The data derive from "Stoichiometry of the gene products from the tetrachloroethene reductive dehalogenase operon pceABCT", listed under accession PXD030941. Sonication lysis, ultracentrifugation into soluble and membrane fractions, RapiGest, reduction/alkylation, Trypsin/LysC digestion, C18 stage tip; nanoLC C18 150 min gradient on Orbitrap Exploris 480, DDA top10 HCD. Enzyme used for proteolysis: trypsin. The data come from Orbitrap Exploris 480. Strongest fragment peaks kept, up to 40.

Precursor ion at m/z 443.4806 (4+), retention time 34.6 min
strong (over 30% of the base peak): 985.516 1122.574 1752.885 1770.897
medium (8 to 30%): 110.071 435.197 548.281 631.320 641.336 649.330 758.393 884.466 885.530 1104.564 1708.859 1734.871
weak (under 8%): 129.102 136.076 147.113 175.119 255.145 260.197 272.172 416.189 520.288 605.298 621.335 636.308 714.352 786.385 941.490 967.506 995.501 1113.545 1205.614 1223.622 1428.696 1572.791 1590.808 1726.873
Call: YRDLTHTSRPSNAPR (confidence 98%)
Elemental formula: C74H119N27O24 | Calculated monoisotopic mass: 1769.8921 Da | Intensity explained: 71% | Cleavages seen: 9 of 14 | Order not fixed by the main ion series: Y1-D3, S8-R9, P10-N12
Matched peaks:
175.12  y1 +R
272.17  y2 +P
641.34  y6
884.47  y8 +SR
985.52  y9 +T
1122.57  y10 +H
1223.62  y11 +T
435.20  b3 +YRD
548.28  b4 +L
649.33  b5 +T
786.39  b6 +H
1428.70  b12
255.15  y2-NH3
967.51  y9-H2O
1104.56  y10-H2O
1205.61  y11-H2O
1590.81  y14-NH3
631.32  b5-H2O
1113.55  b9-NH3
520.29  a4
621.34  a5
758.39  a6
1770.90  parent
110.07  Imm-H
136.08  Imm-Y